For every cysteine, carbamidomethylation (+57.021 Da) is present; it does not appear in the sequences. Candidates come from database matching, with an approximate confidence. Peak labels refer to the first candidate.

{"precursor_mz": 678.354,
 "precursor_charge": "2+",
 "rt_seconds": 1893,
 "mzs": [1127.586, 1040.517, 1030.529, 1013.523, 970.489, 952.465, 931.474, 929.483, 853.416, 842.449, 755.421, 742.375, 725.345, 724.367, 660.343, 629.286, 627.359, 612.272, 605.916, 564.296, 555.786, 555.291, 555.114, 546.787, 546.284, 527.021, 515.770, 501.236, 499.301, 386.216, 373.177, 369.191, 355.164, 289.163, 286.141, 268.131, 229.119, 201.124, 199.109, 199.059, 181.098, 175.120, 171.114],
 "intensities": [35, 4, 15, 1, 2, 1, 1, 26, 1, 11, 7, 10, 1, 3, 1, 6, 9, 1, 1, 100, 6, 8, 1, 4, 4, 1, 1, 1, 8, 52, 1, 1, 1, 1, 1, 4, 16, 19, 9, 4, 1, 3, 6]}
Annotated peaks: 175.120 -> y1; 289.163 -> y2; 386.216 -> y3; 499.301 -> y4; 627.359 -> y5; 755.421 -> y6; 842.449 -> y7; 929.483 -> y8; 1030.529 -> y9; 515.770 -> y9^2; 1127.586 -> y10; 564.296 -> y10^2; 229.119 -> b2; 970.489 -> b9; 369.191 -> y3-NH3; 555.291 -> y10-H2O^2; 555.786 -> y10-NH3^2; 201.124 -> a2; 171.114 -> internal-PT-CO; 181.098 -> internal-PT-H2O; 199.109 -> internal-PT; 268.131 -> internal-PTS-H2O; 286.141 -> internal-PTS; 501.236 -> internal-PTSSQ
Rank 1: VEPTSSQQIPNR (prob. 0.99)
PTMs: none
Theoretical neutral mass: 1354.6841 Da
Matched intensity: 88%
Bonds covered: 10 of 11
From protein: Probable methyltransferase-like protein 25 (METTL25, Q8N6Q8)
Location: 323-334
Order not fixed by the main ion series: V1-E2

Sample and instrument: Sample: Homo sapiens. The fragmentation method was HCD.